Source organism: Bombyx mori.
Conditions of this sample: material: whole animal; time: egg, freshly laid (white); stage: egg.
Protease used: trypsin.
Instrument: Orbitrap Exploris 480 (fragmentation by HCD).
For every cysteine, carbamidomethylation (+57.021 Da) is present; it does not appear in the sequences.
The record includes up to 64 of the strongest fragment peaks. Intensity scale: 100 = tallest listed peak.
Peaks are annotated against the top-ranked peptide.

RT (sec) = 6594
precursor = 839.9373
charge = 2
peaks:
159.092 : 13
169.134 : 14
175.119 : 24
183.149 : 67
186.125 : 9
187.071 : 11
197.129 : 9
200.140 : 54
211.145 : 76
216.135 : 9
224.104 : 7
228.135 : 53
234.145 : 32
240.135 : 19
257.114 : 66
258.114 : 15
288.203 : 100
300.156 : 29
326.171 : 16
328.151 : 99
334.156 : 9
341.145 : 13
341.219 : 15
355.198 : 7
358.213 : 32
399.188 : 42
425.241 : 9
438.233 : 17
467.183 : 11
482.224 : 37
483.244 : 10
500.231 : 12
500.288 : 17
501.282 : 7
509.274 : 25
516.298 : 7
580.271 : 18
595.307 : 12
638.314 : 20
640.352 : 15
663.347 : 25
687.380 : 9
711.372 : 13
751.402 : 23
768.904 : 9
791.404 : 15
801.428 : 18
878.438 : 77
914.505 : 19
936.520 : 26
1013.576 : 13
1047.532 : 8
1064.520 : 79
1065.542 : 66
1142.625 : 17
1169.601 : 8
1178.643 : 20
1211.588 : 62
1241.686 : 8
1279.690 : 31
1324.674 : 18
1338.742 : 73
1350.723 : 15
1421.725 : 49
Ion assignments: 175.119 y(1)+ +R, 288.203 y(2)+ +I, 500.288 y(4)+ +PD, 663.347 y(5)+ +Y, 791.404 y(6)+ +Q, 878.438 y(7)+ +S, 1064.520 y(8)+ +W, 1211.588 y(9)+ +F, 1324.674 y(10)+ +L, 1421.725 y(11)+ +P, 711.372 y(11)++, 355.198 b(4)+, 801.428 b(7)+ +LFW, 240.135 b(3)-H2O+, 326.171 PDI internal, 358.213 PLF internal, 159.092 immonium W
Hits: {"GSIPLFWSQYPDIR": "99%"}
Mods: none; Calculated mass: 1677.8515 Da; Precursor mass error: +5.1 ppm; Matched intensity: 33%; Cleavages seen: 10 of 13; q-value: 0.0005; From protein: Phosphatidylinositol-3-phosphatase SAC1 (A0A8R2R6M3); Species: Bombyx mori; Observed mass: 1677.860 Da
Probable second peptide in the scan: NILPVEVLNSVTGAPR/2 at m/z 839.98, with 228.135 b(2)+, 341.219 b(3)+, 501.282 y(5)+, 687.380 y(7)+, 914.505 y(9)+, 1013.576 y(10)+, 1142.625 y(11)+, 1241.686 y(12)+, 1338.742 y(13)+